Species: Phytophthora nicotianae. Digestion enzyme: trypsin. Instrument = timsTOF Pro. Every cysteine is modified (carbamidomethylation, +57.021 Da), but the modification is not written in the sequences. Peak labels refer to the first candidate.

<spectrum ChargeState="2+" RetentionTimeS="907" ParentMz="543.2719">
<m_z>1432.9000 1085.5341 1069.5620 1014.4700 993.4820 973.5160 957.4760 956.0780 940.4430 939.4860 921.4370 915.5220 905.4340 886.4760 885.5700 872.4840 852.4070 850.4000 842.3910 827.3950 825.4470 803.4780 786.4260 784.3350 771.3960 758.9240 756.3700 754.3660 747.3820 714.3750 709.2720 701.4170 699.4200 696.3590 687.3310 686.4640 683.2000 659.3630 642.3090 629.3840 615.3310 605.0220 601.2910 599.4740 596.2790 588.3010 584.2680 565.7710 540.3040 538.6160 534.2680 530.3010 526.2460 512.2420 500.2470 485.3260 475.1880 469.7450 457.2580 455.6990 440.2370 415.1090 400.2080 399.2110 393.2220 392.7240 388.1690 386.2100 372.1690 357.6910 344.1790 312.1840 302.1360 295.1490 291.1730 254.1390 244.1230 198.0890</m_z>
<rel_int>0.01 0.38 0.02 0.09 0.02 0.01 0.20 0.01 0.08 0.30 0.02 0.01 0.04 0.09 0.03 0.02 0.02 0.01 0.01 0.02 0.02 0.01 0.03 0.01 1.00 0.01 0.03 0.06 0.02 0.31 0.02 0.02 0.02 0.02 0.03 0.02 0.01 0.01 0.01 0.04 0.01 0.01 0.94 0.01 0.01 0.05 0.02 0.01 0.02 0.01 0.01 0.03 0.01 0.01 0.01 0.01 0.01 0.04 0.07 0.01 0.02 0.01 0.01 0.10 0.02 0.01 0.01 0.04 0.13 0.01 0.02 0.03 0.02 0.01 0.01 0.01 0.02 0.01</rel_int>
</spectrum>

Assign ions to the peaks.
295.1490: y2-17, 357.6910: y6^2, 372.1690: b4, 399.2110: y3, 534.2680: precursor-18^2, 584.2680: y5-17, 601.2910: y5, 687.3310: b7, 696.3590: y6-18, 714.3750: y6, 754.3660: y7-17, 771.3960: y7, 940.4430: y8-17, 957.4760: y8, 1085.5341: precursor

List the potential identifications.
AGWGIMASHR, 99%

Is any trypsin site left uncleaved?
No, none.